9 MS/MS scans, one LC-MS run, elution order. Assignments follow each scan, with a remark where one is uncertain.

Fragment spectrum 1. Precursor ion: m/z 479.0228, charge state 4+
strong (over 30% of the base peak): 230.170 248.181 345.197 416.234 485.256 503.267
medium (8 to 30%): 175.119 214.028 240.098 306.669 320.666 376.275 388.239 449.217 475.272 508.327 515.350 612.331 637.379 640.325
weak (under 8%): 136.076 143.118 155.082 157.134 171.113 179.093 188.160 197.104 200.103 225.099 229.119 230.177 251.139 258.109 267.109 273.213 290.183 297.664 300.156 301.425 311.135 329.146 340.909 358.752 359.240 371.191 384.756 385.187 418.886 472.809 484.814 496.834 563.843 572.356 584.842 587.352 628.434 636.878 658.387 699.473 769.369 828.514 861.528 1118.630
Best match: [TMT6plex]-DASHEQAVEAIRK[TMT6plex] selected as M+1 (99%)
Explained peaks: 143.118 int. AV-CO, 171.113 int. AV, 197.104 int. SH-CO, 200.103 int. QA, 225.099 int. SH, 229.119 int. VE, 230.170 tag ion, 240.098 int. EQ-H2O, 258.109 int. EQ, 267.109 int. HE, 300.156 int. AVE, 311.135 int. EQA-H2O, 320.666 b4 2+, 329.146 int. EQA, 345.197 b1, 358.752 y4 2+, 371.191 int. AVEA, 376.275 y1, 385.187 b5 2+, 388.239 a2, 416.234 b2, 449.217 b6 2+, 472.809 y6 2+, 475.272 a3, 485.256 b3-H2O, 503.267 b3, 508.327 y7 2+, 515.350 y2-NH3, 563.843 y8-NH3 2+, 572.356 y8 2+, 612.331 a4, 628.434 y3-NH3, 636.878 y9 2+, 637.379 y9 2+ 13C, 640.325 b4, 699.473 y4-NH3, 769.369 b5, 828.514 y5-NH3

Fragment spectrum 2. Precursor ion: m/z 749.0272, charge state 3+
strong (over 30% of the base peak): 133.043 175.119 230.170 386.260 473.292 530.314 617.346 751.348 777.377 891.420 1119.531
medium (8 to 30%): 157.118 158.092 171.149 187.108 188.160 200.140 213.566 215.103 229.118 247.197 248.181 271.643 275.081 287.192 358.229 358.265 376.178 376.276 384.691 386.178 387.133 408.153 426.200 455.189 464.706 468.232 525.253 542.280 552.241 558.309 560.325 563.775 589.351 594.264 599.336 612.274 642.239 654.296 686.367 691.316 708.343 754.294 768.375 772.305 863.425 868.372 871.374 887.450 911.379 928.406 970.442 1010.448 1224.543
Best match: [TMT6plex]-GVSGSC[Carbamidomethyl]NIDVVC[Carbamidomethyl]PEGD[Dehydrated]GRR (85%); or something unlisted (15%)
Explained peaks: 133.043 immonium C(cam), 158.092 y1-NH3, 175.119 y1, 187.108 int. VS, 215.103 int. DV, 229.118 int. ID, 230.170 tag ion, 271.643 y5 2+, 275.081 int. C[Carbamidomethyl]N, 287.192 b1, 358.265 a2, 376.178 y7-NH3 2+, 384.691 y7 2+, 386.260 b2, 387.133 int. C[Carbamidomethyl]PE, 464.706 y8 2+, 468.232 y4-NH3, 473.292 b3, 525.253 y5-NH3, 530.314 b4, 542.280 y5, 563.775 y10 2+, 589.351 a5, 594.264 int. PEGD[Dehydrated]GR, 599.336 b5-H2O, 617.346 b5, 654.296 y6-NH3, 751.348 y7-NH3, 768.375 y7, 777.377 b6, 863.425 a7, 891.420 b7, 911.379 y8-NH3, 928.406 y8, 1010.448 y9-NH3, 1119.531 b9, 1224.543 y11-NH3

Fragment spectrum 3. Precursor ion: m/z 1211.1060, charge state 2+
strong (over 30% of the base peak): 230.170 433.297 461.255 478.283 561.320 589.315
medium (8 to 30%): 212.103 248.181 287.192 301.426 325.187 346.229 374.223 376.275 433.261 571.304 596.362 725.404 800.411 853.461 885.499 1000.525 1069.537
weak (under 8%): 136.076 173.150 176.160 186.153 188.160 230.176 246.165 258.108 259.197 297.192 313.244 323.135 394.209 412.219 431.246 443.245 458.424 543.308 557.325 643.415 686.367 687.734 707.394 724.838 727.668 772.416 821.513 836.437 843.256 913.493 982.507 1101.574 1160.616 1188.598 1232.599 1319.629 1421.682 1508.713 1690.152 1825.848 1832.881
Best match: [TMT6plex]-GSSQPNLSTSYSEQEYGK[TMT6plex] selected as M+1 (99%)
Explained peaks: 136.076 immonium Y, 212.103 int. PN, 230.170 tag ion, 258.108 int. EQ, 259.197 a1, 287.192 b1, 325.187 int. PNL, 346.229 a2, 374.223 b2, 376.275 y1, 412.219 int. PNLS, 433.261 a3, 433.297 y2, 443.245 b3-H2O, 461.255 b3, 561.320 a4, 571.304 b4-H2O, 589.315 b4, 596.362 y3, 686.367 b5, 707.394 y4-H2O, 725.404 y4, 772.416 a6, 800.411 b6, 836.437 y5-NH3, 853.461 y5, 885.499 a7, 913.493 b7, 982.507 y6, 1000.525 b8, 1069.537 y7, 1101.574 b9, 1160.616 a10, 1188.598 b10, 1232.599 y8, 1319.629 y9, 1421.682 b12-NH3

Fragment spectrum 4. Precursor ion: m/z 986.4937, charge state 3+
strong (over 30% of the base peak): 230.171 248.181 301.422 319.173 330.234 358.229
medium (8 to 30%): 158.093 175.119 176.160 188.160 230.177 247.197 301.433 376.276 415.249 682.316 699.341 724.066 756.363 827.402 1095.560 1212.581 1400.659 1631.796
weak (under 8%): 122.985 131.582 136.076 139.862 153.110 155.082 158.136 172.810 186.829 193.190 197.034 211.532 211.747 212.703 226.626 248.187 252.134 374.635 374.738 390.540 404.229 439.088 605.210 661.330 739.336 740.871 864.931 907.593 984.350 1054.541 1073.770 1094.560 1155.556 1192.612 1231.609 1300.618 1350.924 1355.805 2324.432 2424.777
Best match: [TMT6plex]-QGPSGSSGERGPPGPMGPPGLAGPPGESGR selected as M+1 (90%)
Explained peaks: 158.093 y1-NH3, 175.119 y1, 230.171 tag ion, 252.134 int. GPP, 319.173 y3, 330.234 a1, 358.229 b1, 415.249 b2, 682.316 y7-NH3, 699.341 y7, 739.336 y8-NH3, 740.871 b14 2+, 756.363 y8, 827.402 y9, 1094.560 y12, 1095.560 y12 13C, 1155.556 b10-NH3, 1212.581 b11-NH3, 1231.609 y14-NH3

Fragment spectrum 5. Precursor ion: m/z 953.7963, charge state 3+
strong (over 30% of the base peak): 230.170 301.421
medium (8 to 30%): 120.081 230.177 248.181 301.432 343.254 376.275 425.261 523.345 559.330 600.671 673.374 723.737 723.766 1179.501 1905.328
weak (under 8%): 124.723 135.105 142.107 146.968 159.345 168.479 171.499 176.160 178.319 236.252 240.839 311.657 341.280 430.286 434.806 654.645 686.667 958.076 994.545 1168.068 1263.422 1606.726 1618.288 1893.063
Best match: [TMT6plex]-LSEGGPGSGMENGREEEENFFK[TMT6plex] selected as M+1 (80%); or [TMT6plex]-LSEGGPGSGMEN[Deamidated]GREEEENFFK[TMT6plex] (10%)
A deamidated peptide is hard to tell from a heavier isotope of the unmodified one.
Explained peaks for the first candidate: 120.081 immonium F, 230.170 tag ion, 343.254 b1, 376.275 y1, 430.286 b2, 523.345 y2, 559.330 b3, 673.374 b5

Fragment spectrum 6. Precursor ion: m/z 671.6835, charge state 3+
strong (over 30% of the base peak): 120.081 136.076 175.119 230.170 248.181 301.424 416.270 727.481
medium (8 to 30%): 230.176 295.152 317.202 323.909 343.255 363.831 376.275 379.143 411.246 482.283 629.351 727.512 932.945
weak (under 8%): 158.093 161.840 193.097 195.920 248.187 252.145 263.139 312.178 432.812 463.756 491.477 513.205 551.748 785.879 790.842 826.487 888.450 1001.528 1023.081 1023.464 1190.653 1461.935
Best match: [TMT6plex]-SVPM[Oxidation]STYLVC[Carbamidomethyl]FAVHR selected as M+1 (80%); or [TMT6plex]-SVP[Oxidation]MSTYLVC[Carbamidomethyl]FAVHR selected as M+1 (20%)
The fragments leave the site open.
Explained peaks for the first candidate: 120.081 immonium F, 136.076 immonium Y, 158.093 y1-NH3, 175.119 y1, 230.170 tag ion, 295.152 y2-NH3, 312.178 y2, 317.202 b1, 379.143 int. C[Carbamidomethyl]FA, 411.246 y3, 416.270 b2, 482.283 y4, 629.351 y5, 888.450 y7, 1001.528 y8

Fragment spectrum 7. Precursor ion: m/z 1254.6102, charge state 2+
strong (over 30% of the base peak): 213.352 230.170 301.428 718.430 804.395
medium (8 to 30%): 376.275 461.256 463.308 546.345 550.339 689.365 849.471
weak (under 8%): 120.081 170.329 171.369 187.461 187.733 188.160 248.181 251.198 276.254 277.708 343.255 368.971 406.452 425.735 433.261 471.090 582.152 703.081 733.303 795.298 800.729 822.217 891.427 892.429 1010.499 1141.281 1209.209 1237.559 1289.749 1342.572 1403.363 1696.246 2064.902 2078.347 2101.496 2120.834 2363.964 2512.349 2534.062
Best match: [TMT6plex]-SGSIDDSFTDFQEMPASSK[TMT6plex] selected as M+1 (98%)
Explained peaks: 120.081 immonium F, 230.170 tag ion, 376.275 y1, 433.261 a3, 461.256 b3, 463.308 y2, 550.339 y3, 689.365 b5, 718.430 y5, 804.395 b6, 849.471 y6, 891.427 b7, 892.429 b7 13C

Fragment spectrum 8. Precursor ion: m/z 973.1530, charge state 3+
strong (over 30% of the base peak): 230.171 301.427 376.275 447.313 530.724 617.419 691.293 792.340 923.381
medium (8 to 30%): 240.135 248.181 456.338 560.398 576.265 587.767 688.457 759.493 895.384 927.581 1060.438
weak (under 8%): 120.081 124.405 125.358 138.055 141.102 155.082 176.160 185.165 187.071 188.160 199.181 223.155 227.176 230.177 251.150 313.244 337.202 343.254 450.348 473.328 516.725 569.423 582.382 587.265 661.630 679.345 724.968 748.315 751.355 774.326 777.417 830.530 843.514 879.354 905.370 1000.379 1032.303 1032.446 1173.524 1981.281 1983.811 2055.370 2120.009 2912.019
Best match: [TMT6plex]-C[Carbamidomethyl]ADDTMHILVDGEDMGPAAAGIAK[TMT6plex] selected as M+1 (99%)
Explained peaks: 155.082 int. GP, 187.071 int. AD, 199.181 int. IL-CO, 223.155 int. HI-CO, 227.176 int. IL, 230.171 tag ion, 240.135 int. PAA, 251.150 int. HI, 376.275 y1, 447.313 y2, 530.724 b7 2+, 560.398 y3, 576.265 b3, 587.265 b8 2+, 587.767 b8 2+ 13C, 617.419 y4, 688.457 y5, 691.293 b4, 759.493 y6, 774.326 b5-H2O, 792.340 b5, 830.530 y7, 895.384 a6, 905.370 b6-H2O, 923.381 b6, 927.581 y8, 1032.446 a7, 1060.438 b7, 1173.524 b8

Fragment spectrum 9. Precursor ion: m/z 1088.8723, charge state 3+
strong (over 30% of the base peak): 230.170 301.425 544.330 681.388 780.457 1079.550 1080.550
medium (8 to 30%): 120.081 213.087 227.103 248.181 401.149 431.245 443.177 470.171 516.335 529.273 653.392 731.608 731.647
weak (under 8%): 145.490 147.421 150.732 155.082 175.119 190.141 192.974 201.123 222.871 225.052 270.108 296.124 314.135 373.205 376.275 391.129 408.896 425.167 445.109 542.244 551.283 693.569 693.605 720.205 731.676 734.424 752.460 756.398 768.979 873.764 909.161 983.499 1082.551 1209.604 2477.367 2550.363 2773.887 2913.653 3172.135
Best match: [TMT6plex]-SNLHVPGMDSVPDTEVFEPPEVQPGAER selected as M+2 (90%)
Explained peaks: 120.081 immonium F, 175.119 y1, 230.170 tag ion, 296.124 int. PDT-H2O, 314.135 int. PDT, 391.129 int. GMDS, 401.149 int. PGMD, 431.245 b2, 443.177 int. PDTE, 516.335 a3, 529.273 y5, 542.244 int. PDTEV, 544.330 b3, 551.283 int. PPEVQ, 653.392 a4, 681.388 b4, 752.460 a5, 756.398 y7, 780.457 b5, 1079.550 y10, 1080.550 y10 13C

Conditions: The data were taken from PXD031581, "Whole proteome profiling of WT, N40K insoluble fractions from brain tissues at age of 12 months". Organism(s): Mus musculus. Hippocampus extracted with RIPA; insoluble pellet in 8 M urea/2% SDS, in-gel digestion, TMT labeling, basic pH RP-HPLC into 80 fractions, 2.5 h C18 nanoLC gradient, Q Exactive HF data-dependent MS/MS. The sample: run type: fraction series; material: hippocampus; time: 12 months of age; extract: RIPA-insoluble fraction (8 M urea, 2% SDS); tmt mix: wild type and N40K transgenic; fraction: 32. Proteolysis was carried out with trypsin. The peptide ions were fragmented by HCD; the mass spectrometer was Q Exactive HF.